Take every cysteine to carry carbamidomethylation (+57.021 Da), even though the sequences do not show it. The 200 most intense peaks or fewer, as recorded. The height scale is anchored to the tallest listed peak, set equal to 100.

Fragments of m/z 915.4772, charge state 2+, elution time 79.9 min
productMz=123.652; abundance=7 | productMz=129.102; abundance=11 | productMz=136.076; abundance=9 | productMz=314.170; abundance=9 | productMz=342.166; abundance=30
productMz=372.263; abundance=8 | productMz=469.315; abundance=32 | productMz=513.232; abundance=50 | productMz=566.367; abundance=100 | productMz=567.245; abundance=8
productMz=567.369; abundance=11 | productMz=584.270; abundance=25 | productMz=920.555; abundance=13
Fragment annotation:
mz,ion
566.367,y5
513.232,b5
469.315,y4
342.166,b3
584.270,b6
920.555,y9
129.102,y1-H2O
567.369,y5 M+1
136.076,imm. Y
314.170,a3
372.263,y3
567.245,b6-NH3
ID: [+42.0106]-ADLNGAYYGPSIPPPKK
How sure: very likely, 90%
Also possible: none close
Modifications: acetylation on the N-terminus; Calculated mass: 1828.9360 Da; Precursor error: +2.1 ppm; Share of listed intensity explained: 98%; Observed mass: 1828.940 Da

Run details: The sample was obtained from Arabidopsis thaliana. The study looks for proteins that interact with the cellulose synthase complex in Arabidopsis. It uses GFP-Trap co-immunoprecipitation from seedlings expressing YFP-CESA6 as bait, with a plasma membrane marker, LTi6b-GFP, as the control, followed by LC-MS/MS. Conditions of this sample: material: seedlings; genotype: expressing LTi6b-GFP; treatment: control bait LTi6b-GFP; time: 10 days old; extract: GFP-Trap immunoprecipitation, on-bead trypsin digest. For digestion, trypsin was used. Instrument: Q Exactive (fragmentation by HCD).